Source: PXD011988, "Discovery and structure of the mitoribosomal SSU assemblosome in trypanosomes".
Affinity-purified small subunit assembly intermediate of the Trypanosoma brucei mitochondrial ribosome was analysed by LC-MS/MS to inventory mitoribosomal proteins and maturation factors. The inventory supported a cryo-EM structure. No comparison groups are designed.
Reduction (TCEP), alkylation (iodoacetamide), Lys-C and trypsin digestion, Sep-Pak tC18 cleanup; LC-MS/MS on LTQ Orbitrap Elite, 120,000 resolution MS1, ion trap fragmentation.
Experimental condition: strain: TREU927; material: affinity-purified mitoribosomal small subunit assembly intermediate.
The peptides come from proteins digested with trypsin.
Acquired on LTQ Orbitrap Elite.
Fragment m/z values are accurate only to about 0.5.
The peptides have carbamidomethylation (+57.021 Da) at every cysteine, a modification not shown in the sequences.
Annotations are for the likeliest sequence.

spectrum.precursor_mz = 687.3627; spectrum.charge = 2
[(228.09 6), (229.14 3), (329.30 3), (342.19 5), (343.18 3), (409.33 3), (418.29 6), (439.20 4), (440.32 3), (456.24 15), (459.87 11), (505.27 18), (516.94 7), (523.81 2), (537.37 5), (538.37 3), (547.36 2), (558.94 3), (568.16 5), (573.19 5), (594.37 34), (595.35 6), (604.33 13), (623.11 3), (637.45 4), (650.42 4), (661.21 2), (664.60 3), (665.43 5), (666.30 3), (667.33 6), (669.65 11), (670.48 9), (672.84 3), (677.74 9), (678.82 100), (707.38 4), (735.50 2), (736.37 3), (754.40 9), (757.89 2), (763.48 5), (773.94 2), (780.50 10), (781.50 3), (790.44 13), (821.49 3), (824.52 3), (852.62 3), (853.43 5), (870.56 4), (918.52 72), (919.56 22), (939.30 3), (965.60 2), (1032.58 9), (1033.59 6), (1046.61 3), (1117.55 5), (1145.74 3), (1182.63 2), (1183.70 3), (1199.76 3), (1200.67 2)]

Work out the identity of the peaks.
y(3)	409.33
y(5)	537.37
y(6)	594.37
y(7)	707.38
y(8)	821.49
y(9)	918.52
y(9)^2	459.87
y(10)	1032.58
y(10)^2	516.94
y(11)	1145.74
b(3)	342.19
b(4)	456.24
b(6)	667.33
b(7)	780.50
b(10)	965.60
b(12)	1199.76
y(2)-H2O	228.09
b(4)-NH3	439.20
b(6)-NH3	650.42
b(7)-NH3	763.48
b(12)-NH3	1182.63
precursor-H2O^2	678.82
y(6) isotope	595.35
b(7) isotope	781.50
y(9) isotope	919.56
y(10) isotope	1033.59
b(12) isotope	1200.67

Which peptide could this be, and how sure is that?
IDINPNIGGAYAR
How sure: 99%
Alternative assignments: none close

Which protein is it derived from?
SET domain-containing protein (Tb03.27F10.740, Q57WV8), residues 72 to 84.